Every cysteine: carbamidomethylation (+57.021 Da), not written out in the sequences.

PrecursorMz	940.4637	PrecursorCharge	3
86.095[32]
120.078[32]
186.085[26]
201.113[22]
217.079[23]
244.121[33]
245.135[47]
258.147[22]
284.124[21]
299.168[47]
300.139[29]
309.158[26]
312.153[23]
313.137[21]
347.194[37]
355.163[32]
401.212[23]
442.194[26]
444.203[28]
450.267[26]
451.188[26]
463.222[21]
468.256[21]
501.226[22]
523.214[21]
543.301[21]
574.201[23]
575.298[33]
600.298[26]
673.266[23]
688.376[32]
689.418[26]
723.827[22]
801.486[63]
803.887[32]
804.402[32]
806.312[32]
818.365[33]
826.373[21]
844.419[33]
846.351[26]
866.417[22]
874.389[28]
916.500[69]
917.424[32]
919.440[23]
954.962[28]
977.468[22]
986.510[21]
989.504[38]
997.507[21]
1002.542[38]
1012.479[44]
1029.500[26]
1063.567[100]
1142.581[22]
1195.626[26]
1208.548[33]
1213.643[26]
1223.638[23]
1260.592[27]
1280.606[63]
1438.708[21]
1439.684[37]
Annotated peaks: 347.194 is y3, 575.298 is y5, 688.376 is y6, 801.486 is y7, 916.500 is y8, 1063.567 is y9, 1280.606 is y11, 803.887 is y15²⁺, 600.298 is b6, 844.419 is b8, 1029.500 is b10, 1142.581 is b11, 1213.643 is b12, 1438.708 is b15, 258.147 is y2-H2O, 444.203 is y4-H2O, 355.163 is b4-H2O, 1012.479 is b10-NH3, 1195.626 is b12-H2O, 186.085 is int(GQ), 217.079 is int(SE), 299.168 is int(LGQ), 86.095 is immonium L/I, 120.078 is immonium F
Putative peptide: GVSENIMLGQLAPAGTGCFDLLLDAEK
Confidence: 99%
Elemental formula: C122H199N31O41S2; Precursor mass error: -6.7 ppm; Explained intensity: 46%; Protein's organism: Homo sapiens; Precursor neutral mass: 2818.369 Da

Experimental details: The material is from Homo sapiens. Experimental condition: material: induced pluripotent stem cells; strain: 32R1-P32. Digested with trypsin. Tandem mass spectra were obtained on TripleTOF 5600.